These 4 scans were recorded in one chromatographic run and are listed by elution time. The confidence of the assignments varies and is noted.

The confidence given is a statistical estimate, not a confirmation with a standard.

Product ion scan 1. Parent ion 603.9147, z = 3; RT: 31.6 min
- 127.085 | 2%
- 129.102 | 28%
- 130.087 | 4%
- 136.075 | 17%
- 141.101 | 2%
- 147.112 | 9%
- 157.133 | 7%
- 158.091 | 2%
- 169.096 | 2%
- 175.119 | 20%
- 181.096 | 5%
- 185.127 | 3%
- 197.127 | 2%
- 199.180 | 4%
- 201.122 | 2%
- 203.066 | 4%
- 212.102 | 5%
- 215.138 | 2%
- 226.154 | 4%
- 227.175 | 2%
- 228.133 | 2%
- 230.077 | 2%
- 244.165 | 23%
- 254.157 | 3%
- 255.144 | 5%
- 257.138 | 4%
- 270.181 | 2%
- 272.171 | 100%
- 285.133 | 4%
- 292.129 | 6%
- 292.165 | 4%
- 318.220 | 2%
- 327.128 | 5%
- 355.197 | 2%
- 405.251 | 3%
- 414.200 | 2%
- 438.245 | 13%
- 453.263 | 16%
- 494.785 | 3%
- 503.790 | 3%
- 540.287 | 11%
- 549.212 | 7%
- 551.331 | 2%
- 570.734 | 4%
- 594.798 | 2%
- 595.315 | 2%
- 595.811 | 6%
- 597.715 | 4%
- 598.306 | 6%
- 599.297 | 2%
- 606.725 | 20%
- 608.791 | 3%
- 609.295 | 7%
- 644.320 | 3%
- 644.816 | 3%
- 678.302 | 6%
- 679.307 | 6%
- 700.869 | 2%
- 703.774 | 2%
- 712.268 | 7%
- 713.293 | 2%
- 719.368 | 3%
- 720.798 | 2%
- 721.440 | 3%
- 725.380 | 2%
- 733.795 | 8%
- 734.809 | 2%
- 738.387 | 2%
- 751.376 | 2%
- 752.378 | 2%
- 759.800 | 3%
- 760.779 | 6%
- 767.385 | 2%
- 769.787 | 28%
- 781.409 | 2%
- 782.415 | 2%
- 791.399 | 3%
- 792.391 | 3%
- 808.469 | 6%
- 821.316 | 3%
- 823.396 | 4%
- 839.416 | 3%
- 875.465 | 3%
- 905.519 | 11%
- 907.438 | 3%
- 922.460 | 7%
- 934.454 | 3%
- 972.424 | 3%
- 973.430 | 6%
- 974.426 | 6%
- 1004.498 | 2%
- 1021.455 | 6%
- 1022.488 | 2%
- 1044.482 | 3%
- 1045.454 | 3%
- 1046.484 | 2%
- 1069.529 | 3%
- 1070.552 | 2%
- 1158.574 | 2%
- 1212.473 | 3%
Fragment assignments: none
Leading candidate: unknown

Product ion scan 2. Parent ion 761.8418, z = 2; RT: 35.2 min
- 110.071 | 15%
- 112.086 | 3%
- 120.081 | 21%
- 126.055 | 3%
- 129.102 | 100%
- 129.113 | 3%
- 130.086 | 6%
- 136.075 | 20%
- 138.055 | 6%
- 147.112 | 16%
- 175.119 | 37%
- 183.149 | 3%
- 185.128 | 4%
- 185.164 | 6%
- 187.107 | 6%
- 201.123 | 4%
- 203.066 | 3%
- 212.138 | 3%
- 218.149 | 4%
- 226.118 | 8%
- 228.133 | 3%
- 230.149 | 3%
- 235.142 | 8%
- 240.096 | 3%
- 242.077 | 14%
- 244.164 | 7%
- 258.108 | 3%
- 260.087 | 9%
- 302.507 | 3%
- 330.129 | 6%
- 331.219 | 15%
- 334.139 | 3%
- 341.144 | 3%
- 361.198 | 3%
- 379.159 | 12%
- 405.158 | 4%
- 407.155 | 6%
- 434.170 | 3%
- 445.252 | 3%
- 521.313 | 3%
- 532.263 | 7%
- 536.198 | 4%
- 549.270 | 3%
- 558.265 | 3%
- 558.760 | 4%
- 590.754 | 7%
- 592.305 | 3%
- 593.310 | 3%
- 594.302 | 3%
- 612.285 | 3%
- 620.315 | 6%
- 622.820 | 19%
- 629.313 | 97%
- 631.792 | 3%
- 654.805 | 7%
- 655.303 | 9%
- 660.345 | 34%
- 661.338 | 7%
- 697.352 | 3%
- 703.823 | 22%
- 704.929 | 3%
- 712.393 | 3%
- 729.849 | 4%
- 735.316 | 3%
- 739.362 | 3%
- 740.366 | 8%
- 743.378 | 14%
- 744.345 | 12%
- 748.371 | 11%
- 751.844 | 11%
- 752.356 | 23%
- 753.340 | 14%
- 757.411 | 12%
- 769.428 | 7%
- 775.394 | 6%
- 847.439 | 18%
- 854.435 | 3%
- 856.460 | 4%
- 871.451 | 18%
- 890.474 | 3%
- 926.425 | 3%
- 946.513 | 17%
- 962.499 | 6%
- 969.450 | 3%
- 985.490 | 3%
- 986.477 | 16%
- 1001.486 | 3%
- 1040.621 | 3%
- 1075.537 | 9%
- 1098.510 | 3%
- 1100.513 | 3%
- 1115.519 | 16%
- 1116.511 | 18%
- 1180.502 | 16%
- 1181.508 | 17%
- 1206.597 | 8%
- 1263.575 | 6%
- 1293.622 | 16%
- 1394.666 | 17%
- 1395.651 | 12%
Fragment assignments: 175.119 -> y1 +R, 361.198 -> y2 +W, 532.263 -> y4 +GN, 629.313 -> y5 +P, 757.411 -> y6 +K, 871.451 -> y7 +N, 986.477 -> y8 +D, 1115.519 -> y9 +E, 558.265 -> y9 2+, 631.792 -> y10 2+ +F, 703.823 -> y12 2+ +SG, 203.066 -> b2 +DS, 260.087 -> b3 +G, 407.155 -> b4 +F, 536.198 -> b5 +E, 612.285 -> y5-NH3, 969.450 -> y8-NH3, 242.077 -> b3-H2O, 379.159 -> a4, 334.139 -> int GFE, 112.086 -> imm(R-NH3), 120.081 -> imm(F), 129.113 -> imm(R)
Leading candidate: DSGFEDNKPGNWR via the M+1 peak - 0.99
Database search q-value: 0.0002; Protein: RRM domain-containing protein (100115497, A0A7M7M6K2); Position in protein: 217-229

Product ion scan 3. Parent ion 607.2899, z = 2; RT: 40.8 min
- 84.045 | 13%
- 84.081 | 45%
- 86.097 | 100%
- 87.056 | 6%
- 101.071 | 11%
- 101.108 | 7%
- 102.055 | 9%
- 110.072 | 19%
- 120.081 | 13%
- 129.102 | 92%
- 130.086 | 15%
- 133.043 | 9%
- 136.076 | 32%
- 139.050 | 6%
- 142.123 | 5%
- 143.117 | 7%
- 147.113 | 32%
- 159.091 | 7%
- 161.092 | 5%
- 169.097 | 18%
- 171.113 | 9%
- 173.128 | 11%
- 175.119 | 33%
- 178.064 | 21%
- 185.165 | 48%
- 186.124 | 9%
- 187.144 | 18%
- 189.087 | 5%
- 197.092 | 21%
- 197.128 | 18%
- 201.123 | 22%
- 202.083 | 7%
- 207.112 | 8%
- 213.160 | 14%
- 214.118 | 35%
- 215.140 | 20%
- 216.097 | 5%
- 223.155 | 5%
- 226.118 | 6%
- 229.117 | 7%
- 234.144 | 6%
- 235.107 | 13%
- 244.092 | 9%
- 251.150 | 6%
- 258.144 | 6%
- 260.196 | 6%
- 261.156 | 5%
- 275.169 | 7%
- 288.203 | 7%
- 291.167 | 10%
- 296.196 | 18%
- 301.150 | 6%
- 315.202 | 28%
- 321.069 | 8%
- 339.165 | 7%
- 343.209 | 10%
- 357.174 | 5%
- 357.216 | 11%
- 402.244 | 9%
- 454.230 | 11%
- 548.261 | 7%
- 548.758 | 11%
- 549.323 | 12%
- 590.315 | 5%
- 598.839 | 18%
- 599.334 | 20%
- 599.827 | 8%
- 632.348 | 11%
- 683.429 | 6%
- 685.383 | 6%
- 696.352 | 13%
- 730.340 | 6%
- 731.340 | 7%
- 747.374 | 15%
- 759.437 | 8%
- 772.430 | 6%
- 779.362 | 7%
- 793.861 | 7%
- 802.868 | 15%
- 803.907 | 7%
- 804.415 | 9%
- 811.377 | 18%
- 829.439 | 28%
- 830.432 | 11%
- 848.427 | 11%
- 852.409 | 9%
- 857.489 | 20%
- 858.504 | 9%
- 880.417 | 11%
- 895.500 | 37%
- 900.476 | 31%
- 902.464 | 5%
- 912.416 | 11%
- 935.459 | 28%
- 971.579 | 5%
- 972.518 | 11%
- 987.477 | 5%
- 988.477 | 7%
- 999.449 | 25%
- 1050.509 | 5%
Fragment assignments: 175.119 -> y1 +R, 288.203 -> y2 +L, 402.244 -> y3 +N, 696.352 -> y5 +M[+15.9949]F, 811.377 -> y6 +D, 912.416 -> y7 +T, 999.449 -> y8 +S, 214.118 -> b2 +VN, 301.150 -> b3 +S, 632.348 -> y5-CH4SO, 747.374 -> y6-CH4SO, 848.427 -> y7-CH4SO, 935.459 -> y8-CH4SO, 197.092 -> b2-NH3, 186.124 -> a2, 86.097 -> imm(L/I), 87.056 -> imm(N), 120.081 -> imm(F)
Leading candidate: VNSTDM[+15.9949]FNLR via the M+1 peak - 0.99
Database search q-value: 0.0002

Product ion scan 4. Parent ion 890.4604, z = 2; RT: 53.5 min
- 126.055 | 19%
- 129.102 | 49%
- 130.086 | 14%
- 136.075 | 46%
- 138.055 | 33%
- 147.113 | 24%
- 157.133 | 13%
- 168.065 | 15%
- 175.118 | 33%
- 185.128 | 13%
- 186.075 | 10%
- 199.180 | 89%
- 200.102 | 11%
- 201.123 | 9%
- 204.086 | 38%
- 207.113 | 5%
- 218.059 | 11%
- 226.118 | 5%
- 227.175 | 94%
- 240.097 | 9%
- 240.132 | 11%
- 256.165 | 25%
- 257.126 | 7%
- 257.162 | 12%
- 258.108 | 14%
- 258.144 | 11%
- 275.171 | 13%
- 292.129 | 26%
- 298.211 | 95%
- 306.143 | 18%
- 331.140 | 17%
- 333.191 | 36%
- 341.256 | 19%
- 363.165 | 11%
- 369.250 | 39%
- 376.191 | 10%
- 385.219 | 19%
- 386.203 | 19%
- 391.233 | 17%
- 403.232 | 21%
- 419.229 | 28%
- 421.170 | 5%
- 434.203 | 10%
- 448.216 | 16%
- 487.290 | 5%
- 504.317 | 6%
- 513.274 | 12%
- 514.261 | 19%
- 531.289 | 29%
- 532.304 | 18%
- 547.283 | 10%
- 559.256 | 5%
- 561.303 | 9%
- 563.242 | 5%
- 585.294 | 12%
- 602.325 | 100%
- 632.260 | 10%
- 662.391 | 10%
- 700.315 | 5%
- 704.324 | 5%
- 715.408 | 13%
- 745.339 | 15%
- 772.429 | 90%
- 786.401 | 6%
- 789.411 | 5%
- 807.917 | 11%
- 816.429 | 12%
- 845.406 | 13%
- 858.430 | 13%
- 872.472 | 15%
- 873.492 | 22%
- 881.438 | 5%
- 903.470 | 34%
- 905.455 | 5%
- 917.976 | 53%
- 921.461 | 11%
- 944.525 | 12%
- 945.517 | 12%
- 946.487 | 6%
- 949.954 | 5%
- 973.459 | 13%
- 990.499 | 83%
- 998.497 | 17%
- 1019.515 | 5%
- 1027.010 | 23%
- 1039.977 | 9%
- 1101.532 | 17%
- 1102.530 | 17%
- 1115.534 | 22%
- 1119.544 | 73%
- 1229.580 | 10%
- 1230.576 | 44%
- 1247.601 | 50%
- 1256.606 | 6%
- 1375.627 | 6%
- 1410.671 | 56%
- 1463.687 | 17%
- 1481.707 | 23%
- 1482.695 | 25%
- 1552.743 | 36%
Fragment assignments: 147.113 -> y1 +K, 275.171 -> y2 +Q, 403.232 -> y3 +Q, 531.289 -> y4 +Q, 602.325 -> y5 +A, 715.408 -> y6 +I, 772.429 -> y7 +G, 903.470 -> y8 +M, 990.499 -> y9 +S, 1119.544 -> y10 +E, 1247.601 -> y11 +Q, 1410.671 -> y12 +Y, 1481.707 -> y13 +A, 1552.743 -> y14 +A, 227.175 -> b2 +II, 298.211 -> b3 +A, 369.250 -> b4 +A, 789.411 -> b7 +YQE, 129.102 -> y1-H2O, 130.086 -> y1-NH3, 257.162 -> y2-H2O, 258.144 -> y2-NH3, 385.219 -> y3-H2O, 386.203 -> y3-NH3, 513.274 -> y4-H2O, 514.261 -> y4-NH3, 585.294 -> y5-NH3, 1101.532 -> y10-H2O, 1230.576 -> y11-NH3, 1463.687 -> y13-H2O, 858.430 -> b8-H2O, 199.180 -> a2, 341.256 -> a4, 881.438 -> precursor-NH3 2+, 157.133 -> int IA-CO, 185.128 -> int IA, 200.102 -> int AQ, 240.097 -> int QE-H2O, 256.165 -> int IAA, 257.126 -> int QQ, 258.108 -> int QE, 292.129 -> int YQ, 306.143 -> int AAY, 363.165 -> int AYQ, 419.229 -> int IAAY, 421.170 -> int YQE, 434.203 -> int AAYQ, 136.075 -> imm(Y), 1102.530 -> y10-H2O iso1
Leading candidate: IIAAYQESMGIAQQQK via the M+1 peak - 0.99
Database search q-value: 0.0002; Protein: Elongation factor G, mitochondrial (100119401, A0A7M7G4M5); Position in protein: 730-745

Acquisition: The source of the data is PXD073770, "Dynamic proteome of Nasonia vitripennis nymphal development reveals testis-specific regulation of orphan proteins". The analysed material came from Nasonia vitripennis. Enzyme used for proteolysis: trypsin. Data acquired on Q Exactive HF.